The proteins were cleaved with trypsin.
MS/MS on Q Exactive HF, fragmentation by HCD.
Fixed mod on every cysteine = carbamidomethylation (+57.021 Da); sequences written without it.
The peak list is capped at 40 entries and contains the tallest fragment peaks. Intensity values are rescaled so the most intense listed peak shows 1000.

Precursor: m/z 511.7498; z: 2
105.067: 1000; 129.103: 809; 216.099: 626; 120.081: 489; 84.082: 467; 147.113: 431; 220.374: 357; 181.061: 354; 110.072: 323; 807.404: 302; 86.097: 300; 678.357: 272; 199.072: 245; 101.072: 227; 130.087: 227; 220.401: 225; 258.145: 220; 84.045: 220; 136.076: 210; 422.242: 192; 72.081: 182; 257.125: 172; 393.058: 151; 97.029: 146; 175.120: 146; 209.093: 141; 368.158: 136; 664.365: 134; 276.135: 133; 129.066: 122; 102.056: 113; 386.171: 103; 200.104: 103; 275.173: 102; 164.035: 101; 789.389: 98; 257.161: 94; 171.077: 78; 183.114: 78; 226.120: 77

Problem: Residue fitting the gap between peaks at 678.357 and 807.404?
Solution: A gap of 129.047 fits glutamate (E), residue mass 129.043.

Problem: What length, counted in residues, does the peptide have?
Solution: A total of 9 residues.

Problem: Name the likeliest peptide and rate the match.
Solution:
  SQEGAQFQK (99%)

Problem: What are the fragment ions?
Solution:
y1-H2O+	129.103
b2+	216.099
Imm-F	120.081
Imm-K-NH3	84.082
y1+	147.113
y7+	807.404
y6+	678.357
b2-NH3+	199.072
Imm-Q	101.072
y1-NH3+	130.087
y2-NH3+	258.145
Imm-E-H2O	84.045
y3+	422.242
GAQ internal	257.125
Imm-E	102.056
QEGA internal	386.171
y2+	275.173
y7-H2O+	789.389
y2-H2O+	257.161

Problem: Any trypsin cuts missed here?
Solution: Missed sites: 0.

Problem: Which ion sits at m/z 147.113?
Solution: The peak at m/z 147.113 is the ion y1+, which here means the last residue (K), charge 1+.

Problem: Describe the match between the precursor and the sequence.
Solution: +2.1 ppm, based on a calculated m/z of 511.7487.